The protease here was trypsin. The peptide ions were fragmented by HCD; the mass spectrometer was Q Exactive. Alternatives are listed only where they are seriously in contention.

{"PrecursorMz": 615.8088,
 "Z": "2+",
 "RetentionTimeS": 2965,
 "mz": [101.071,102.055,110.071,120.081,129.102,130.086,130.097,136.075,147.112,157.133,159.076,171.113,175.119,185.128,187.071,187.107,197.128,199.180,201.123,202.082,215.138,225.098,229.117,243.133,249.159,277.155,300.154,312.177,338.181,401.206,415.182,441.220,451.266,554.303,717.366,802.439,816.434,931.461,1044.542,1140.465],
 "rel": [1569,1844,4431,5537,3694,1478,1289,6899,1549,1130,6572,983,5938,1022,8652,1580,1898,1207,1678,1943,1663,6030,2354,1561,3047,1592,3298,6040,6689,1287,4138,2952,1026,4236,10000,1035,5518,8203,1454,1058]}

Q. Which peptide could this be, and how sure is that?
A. DALDVYIEHR
Chance of being right: 99%

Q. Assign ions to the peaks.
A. 717.366: y5 | 187.071: b2 | 931.461: y7 | 136.075: imm Y | 159.076: a2 | 312.177: y2 | 175.119: y1 | 816.434: y6 | 110.071: imm H | 554.303: y4 | 415.182: b4 | 300.154: b3 | 249.159: internal YI-CO | 441.220: y3 | 229.117: internal LD | 102.055: imm E | 201.123: internal LD-CO | 215.138: internal IE-CO | 277.155: internal YI | 243.133: internal IE | 1044.542: y8 | 157.133: internal AL-CO | 185.128: internal AL

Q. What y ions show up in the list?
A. y1, y2, y3, y4, y5, y6, y7 and y8.